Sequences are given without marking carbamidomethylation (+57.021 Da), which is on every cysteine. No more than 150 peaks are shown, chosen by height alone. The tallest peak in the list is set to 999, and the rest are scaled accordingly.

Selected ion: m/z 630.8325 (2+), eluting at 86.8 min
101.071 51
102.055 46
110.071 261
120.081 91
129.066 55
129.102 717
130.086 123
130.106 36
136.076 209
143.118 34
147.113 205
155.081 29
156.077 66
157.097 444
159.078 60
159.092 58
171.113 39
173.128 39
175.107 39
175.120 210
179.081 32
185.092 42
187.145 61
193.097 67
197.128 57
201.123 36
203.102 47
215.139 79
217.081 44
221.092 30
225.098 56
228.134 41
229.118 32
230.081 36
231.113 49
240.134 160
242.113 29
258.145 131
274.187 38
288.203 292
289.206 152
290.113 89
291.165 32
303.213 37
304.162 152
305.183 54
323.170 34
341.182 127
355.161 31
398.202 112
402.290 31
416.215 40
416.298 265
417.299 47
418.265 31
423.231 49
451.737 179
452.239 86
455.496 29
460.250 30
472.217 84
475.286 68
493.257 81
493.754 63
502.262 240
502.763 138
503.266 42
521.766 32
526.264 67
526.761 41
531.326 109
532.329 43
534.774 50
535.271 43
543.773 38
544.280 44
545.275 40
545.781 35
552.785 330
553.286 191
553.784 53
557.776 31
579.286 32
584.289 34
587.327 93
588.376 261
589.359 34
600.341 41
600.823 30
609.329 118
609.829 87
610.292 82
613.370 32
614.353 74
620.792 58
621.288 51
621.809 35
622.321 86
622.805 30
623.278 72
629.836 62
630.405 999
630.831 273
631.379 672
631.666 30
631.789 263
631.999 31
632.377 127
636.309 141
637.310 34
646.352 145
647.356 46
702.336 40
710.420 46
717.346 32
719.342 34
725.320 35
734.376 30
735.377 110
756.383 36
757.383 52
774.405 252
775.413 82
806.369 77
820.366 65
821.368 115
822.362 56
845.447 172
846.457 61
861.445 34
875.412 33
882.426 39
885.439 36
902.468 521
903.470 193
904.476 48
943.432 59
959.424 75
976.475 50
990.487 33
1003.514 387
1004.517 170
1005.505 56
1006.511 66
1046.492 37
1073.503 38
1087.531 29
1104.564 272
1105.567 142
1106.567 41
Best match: (+43.01)-ITTGAQDDLRK
Estimated confidence: 0.99
Molecular formula: C51H89N17O20
Calculated monoisotopic mass: 1259.6470 Da
Mass error: +2.7 ppm
Bond coverage: 10 of 10
Source protein: Mitochondrial inner membrane m-AAA protease component AFG3L2 (AFG3L2, Q9Y4W6)
Position in protein: 642-652
Organism: Homo sapiens
Residues the ladder does not order: none
Fragment annotation: Imm-Q at 101.071; internal GA at 129.066; a1 at 129.102; y1-NH3 at 130.086; a1 M+1 at 130.106; y1 at 147.113; b1 at 157.097; internal TT-CO at 175.107; internal TT-H2O at 185.092; internal DL-CO at 201.123; internal TT at 203.102; internal DL at 229.118; b2-H2O at 240.134; b2 at 258.145; y2 at 303.213; b3-H2O at 341.182; b4-H2O at 398.202; b4 at 416.215; y3 at 416.298; y3 M+1 at 417.299; y7²⁺ at 423.231; y8²⁺ at 451.737; y8²⁺ M+1 at 452.239; y9-H2O²⁺ at 493.257; y9-H2O²⁺ M+1 at 493.754; y9²⁺ at 502.262; y9²⁺ M+1 at 502.763; y9²⁺ M+2 at 503.266; y4 at 531.326; y4 M+1 at 532.329; y10²⁺ at 552.785; y10²⁺ M+1 at 553.286; y10²⁺ M+2 at 553.784; b10²⁺ at 557.776; prec-NH3²⁺ at 622.321; prec²⁺ at 630.831; y5 at 646.352; y5 M+1 at 647.356; y6-NH3 at 757.383; y6 at 774.405; y6 M+1 at 775.413; y7 at 845.447; y7 M+1 at 846.457; y8-NH3 at 885.439; y8 at 902.468; y8 M+1 at 903.470; y8 M+2 at 904.476; y9 at 1003.514; y9 M+1 at 1004.517; y10-NH3 at 1087.531; y10 at 1104.564; y10 M+1 at 1105.567; y10 M+2 at 1106.567

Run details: Species: Homo sapiens. Experimental condition: material: cell line; strain: KURAMOCHI. The digest was prepared with trypsin. Ions fragmented via HCD.